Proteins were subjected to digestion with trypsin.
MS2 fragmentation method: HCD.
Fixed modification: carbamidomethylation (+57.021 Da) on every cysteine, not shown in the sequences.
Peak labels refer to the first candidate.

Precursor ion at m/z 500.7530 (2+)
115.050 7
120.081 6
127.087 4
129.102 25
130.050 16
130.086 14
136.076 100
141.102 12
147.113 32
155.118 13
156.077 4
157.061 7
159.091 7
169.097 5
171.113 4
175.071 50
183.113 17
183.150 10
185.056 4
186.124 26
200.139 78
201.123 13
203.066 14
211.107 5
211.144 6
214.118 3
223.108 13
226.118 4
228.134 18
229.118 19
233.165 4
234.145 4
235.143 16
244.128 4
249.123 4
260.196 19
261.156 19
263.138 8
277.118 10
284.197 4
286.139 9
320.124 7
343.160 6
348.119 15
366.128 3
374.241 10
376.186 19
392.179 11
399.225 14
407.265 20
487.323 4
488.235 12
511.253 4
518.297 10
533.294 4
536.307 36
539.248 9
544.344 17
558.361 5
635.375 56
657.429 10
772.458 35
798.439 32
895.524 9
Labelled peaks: 147.113 [y1], 260.196 [y2], 407.265 [y3], 536.307 [y4], 635.375 [y5], 798.439 [y6], 203.066 [b2], 366.128 [b3], 129.102 [y1-H2O], 130.086 [y1-NH3], 518.297 [y4-H2O], 185.056 [b2-H2O], 348.119 [b3-H2O], 175.071 [a2], 201.123 [int(VE-CO)], 211.107 [int(VE-H2O)], 229.118 [int(VE)], 235.143 [int(YV-CO)], 249.123 [int(EF-CO)], 263.138 [int(YV)], 277.118 [int(EF)], 376.186 [int(VEF)], 392.179 [int(YVE)], 539.248 [int(YVEF)], 120.081 [F immonium], 136.076 [Y immonium]
Peptide call: DSYVEFIK
Confidence in the match: confident, 99%
PTMs: none; Elemental formula: C47H69N9O15; Monoisotopic mass: 999.4913 Da; Precursor error: +0.1 ppm; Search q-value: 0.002; Order not shown by the fragments: D1-S2